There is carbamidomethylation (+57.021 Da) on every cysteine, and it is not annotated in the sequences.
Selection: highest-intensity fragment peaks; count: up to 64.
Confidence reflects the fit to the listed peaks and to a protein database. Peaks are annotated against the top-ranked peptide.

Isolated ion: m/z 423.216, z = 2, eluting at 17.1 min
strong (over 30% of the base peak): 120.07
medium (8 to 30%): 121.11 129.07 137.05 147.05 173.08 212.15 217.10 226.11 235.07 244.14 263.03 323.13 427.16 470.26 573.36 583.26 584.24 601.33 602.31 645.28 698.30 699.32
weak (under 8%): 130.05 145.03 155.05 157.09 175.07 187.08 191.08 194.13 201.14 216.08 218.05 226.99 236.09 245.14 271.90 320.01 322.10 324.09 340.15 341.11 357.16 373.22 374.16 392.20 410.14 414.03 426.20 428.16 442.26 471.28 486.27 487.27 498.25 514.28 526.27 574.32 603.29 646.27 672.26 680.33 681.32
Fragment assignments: 155.05 is y1 +K(+8), 212.15 is y2 +G, 340.15 is y3 +Q, 427.16 is y4 +S, 526.27 is y5 +V, 583.26 is y6 +G, 698.30 is y7 +D, 263.03 is b2 +FD, 320.01 is b3 +G, 137.05 is y1-18, 322.10 is y3-18, 323.13 is y3-17, 410.14 is y4-17, 680.33 is y7-18, 235.07 is a2, 428.16 is y4+i, 584.24 is y6+i, 699.32 is y7+i
Plausible peptides:
- FDGVSQGK(+8) [99%]
Share of listed intensity explained: 33%
Organism: Saccharomyces cerevisiae
Measured neutral mass: 844.417 Da

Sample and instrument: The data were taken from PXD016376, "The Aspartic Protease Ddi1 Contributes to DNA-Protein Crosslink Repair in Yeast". Source organism: Saccharomyces cerevisiae. Chromatin pellets in 8 M urea, reduced/alkylated, Benzonase plus LysC then trypsin digestion, C18 desalting; 50 cm C18 nano-LC (nLC1000) on Orbitrap Fusion, HCD/EThcD fragmentation, ion-trap MS/MS, SILAC quantification. Sample details: material: chromatin fraction. Enzymatic digestion was performed using trypsin. Fragmentation: HCD; instrument: Orbitrap Fusion. Fragment masses are of low resolution, good to about 0.5 m/z.